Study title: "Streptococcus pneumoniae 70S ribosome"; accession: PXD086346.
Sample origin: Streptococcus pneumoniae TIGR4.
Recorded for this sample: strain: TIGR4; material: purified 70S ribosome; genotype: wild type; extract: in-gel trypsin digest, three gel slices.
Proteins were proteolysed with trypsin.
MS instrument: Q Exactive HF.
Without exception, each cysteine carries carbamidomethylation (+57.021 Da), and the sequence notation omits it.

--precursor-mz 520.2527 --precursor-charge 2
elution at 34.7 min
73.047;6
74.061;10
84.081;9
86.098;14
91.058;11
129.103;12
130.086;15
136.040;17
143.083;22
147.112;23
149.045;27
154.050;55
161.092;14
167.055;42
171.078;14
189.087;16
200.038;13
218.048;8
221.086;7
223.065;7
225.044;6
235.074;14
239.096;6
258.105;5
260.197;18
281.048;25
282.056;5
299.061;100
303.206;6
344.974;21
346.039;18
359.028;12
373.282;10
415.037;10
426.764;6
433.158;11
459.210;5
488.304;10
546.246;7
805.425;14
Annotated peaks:
147.11: y1
260.20: y2
373.28: y3
488.30: y4
805.43: y7
235.07: b2
129.10: y1-H2O
130.09: y1-NH3
258.11: b3-CH4SO
74.06: T immonium
84.08: K-NH3 immonium
86.10: L/I immonium
Proposed peptide: SM(ox)STEDLLK (leaning, 70%); SM(ox)STEDIIK (doubtful, 30%)
I/L variants: identical fragment masses.
Neutral mass: 1038.491 Da